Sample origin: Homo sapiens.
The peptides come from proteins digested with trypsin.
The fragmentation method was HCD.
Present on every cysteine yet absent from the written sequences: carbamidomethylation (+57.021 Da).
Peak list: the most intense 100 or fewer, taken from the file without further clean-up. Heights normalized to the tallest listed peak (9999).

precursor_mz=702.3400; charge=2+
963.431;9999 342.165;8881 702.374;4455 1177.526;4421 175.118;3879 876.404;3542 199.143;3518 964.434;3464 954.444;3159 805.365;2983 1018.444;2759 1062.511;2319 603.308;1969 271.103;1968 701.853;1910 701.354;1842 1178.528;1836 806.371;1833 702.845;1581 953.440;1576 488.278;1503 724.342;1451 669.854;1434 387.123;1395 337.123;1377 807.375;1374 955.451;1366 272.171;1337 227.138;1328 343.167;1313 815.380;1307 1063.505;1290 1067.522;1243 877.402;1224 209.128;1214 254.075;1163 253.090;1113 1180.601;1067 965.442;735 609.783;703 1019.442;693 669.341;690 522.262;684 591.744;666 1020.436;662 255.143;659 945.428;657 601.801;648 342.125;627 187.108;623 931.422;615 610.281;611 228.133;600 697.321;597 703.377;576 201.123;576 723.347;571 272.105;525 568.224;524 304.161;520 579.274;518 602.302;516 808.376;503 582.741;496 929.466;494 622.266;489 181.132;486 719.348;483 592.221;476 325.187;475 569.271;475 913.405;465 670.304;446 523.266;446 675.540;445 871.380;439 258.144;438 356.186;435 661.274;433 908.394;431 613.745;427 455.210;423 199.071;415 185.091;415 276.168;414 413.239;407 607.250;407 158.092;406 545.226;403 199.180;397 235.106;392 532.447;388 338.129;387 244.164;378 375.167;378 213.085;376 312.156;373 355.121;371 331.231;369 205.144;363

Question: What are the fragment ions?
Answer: 963.43 (y9), 342.17 (b3), 1177.53 (y11), 175.12 (y1), 876.40 (y8), 199.14 (a2), 964.43 (y9 13C), 805.37 (y7), 1062.51 (y10), 603.31 (y5), 1178.53 (y11 13C), 806.37 (y7 13C), 488.28 (y4), 807.38 (y7 13C2), 227.14 (b2), 343.17 (b3 13C), 1063.51 (y10 13C), 877.40 (y8 13C), 209.13 (b2-H2O), 965.44 (y9 13C2), 945.43 (y9-H2O), 187.11 (internal VS), 808.38 (y7 13C3), 258.14 (internal VSA), 158.09 (y1-NH3)

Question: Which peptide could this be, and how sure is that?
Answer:
- (ac)-ALDVSASDDEIAR (90%)

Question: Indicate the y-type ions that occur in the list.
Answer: y1, y4, y5, y7, y8, y9, y10 and y11.

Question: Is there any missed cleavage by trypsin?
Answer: Zero missed sites.